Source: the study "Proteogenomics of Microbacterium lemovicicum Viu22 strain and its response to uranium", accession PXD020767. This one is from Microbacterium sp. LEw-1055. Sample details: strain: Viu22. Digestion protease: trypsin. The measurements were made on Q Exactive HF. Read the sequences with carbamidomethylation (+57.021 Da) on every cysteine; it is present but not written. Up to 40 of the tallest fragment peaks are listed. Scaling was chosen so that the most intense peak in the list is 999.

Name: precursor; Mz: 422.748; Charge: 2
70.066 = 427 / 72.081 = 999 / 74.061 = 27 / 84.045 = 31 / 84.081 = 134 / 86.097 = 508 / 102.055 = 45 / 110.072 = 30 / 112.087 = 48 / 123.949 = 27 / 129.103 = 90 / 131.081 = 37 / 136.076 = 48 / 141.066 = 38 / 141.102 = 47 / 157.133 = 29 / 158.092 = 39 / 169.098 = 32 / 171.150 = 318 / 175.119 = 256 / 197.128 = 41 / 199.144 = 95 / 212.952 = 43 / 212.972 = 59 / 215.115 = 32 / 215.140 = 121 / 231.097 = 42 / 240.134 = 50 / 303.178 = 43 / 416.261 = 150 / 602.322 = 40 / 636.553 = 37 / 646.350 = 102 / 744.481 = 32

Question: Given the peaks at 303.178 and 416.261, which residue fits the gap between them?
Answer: The two peaks differ by 113.083; this matches leucine or isoleucine (L/I), residue mass 113.084.

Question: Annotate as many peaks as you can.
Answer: y1 +R (175.12), y3 +AG (303.18), y4 +L (416.26), y6 +TE (646.35), b2 +VV (199.14), y1-NH3 (158.09), y2-NH3 (215.12), a2 (171.15), internal TE (231.10), Imm-V (72.08), Imm-T (74.06), Imm-E-H2O (84.05), Imm-L/I (86.10), Imm-E (102.06), Imm-R-NH3 (112.09)

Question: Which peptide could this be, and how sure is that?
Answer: VVTELAGR, high

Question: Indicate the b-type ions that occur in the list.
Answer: b2.